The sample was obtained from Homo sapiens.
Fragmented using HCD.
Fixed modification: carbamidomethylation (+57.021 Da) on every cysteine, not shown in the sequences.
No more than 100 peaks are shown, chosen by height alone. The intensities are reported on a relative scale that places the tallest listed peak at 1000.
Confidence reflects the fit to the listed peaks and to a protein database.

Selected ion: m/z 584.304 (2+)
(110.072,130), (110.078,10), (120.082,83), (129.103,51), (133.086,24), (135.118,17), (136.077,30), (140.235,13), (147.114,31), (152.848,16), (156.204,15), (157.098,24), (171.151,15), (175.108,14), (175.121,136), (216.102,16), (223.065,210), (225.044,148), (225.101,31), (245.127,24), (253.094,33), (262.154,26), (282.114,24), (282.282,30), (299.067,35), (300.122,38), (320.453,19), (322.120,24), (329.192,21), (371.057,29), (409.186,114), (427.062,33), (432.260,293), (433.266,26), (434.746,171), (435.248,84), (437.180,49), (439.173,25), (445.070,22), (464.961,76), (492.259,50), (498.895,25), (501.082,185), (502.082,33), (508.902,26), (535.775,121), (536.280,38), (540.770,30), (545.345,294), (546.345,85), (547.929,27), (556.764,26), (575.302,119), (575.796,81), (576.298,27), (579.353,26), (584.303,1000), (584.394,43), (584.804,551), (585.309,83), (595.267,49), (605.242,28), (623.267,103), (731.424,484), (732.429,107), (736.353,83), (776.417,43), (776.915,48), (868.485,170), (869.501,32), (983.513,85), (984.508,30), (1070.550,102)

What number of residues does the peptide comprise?
Its length is 10 residues.

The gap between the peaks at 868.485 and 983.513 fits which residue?
The two peaks differ by 115.028; this matches aspartate (D), residue mass 115.027.

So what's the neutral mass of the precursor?
Computed: 1166.593 Da. Method: (m/z − 1.00728) × 2.

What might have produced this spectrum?
PSDHWIGLSR, almost certain

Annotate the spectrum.
| m/z | ion |
|---|---|
| 110.072 | imm H |
| 157.098 | a2 |
| 175.121 | y1 |
| 225.101 | DH-CO internal |
| 245.127 | y2-NH3 |
| 253.094 | DH internal |
| 262.154 | y2 |
| 282.114 | b3-H2O |
| 300.122 | b3 |
| 409.186 | a4 |
| 432.260 | y4 |
| 433.266 | y4 isotope |
| 434.746 | y7++ |
| 435.248 | y7++ isotope |
| 437.180 | b4 |
| 439.173 | DHW internal |
| 492.259 | y8++ |
| 535.775 | y9++ |
| 536.280 | y9++ isotope |
| 545.345 | y5 |
| 546.345 | y5 isotope |
| 575.302 | parent-H2O++ |
| 575.796 | parent-NH3++ |
| 576.298 | parent-NH3++ isotope |
| 584.303 | parent++ |
| 584.804 | parent++ isotope |
| 585.309 | parent++ 2nd isotope |
| 595.267 | a5 |
| 623.267 | b5 |
| 731.424 | y6 |
| 732.429 | y6 isotope |
| 736.353 | b6 |
| 868.485 | y7 |
| 983.513 | y8 |
| 984.508 | y8 isotope |
| 1070.550 | y9 |

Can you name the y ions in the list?
y1, y2, y4, y5, y6, y7, y8 and y9.